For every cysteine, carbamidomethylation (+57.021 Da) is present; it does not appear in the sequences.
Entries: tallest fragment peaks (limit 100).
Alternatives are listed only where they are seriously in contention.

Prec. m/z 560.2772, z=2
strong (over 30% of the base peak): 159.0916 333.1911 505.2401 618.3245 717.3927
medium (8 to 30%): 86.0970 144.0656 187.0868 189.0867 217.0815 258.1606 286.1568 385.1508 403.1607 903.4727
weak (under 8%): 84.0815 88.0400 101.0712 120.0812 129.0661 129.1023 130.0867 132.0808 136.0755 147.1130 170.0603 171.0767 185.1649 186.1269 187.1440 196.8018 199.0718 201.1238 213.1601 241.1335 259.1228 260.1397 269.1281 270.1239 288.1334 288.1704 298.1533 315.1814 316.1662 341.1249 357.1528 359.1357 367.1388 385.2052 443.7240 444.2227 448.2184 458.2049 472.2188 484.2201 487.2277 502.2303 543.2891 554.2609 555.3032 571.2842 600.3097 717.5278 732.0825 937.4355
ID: DTWVIGDWK
Reliability: 99%
Formula: C53H74N12O15 | Mass error: +0.2 ppm | Source protein: Endonuclease/exonuclease/phosphatase domain-containing protein (SMACR_09308, A0A8S8ZQK6) | Precursor neutral mass: 1118.540 Da | Residues whose order the peaks leave open: D1-T2
Interpreted peaks:
y1	147.11
y2	333.19
y3	448.22
y4	505.24
y5	618.32
y6	717.39
y7	903.47
b2	217.08
b3	403.16
b4	502.23
y1-H2O	129.10
y1-NH3	130.09
y2-H2O	315.18
y2-NH3	316.17
y4-H2O	487.23
y5-H2O	600.31
y7-NH3^2+	443.72
b2-H2O	199.07
b3-H2O	385.15
b4-H2O	484.22
a1	88.04
a2	189.09
int VI-CO	185.16
int VI	213.16
int WV-CO	258.16
int TW-CO	260.14
int TW-H2O	270.12
int WV	286.16
int TW	288.13
int GDW	359.14
int VIGD	385.21
int IGDW	472.22
imm(K-NH3)	84.08
imm(L/I)	86.10
imm(W)	159.09

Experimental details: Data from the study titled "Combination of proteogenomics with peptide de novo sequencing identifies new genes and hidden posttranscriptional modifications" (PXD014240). The specimen is from Sordaria macrospora. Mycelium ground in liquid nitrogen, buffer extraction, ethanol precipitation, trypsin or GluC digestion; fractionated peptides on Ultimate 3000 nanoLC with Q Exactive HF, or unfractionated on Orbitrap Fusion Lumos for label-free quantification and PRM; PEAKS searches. The sample: strain: R19027 (wild type); genotype: wild type; genome: PRJNA391581; material: mycelium; time: 7 days; medium: BMM liquid medium; method: trypsin digestion, pH 8. Protein digestion was performed with trypsin.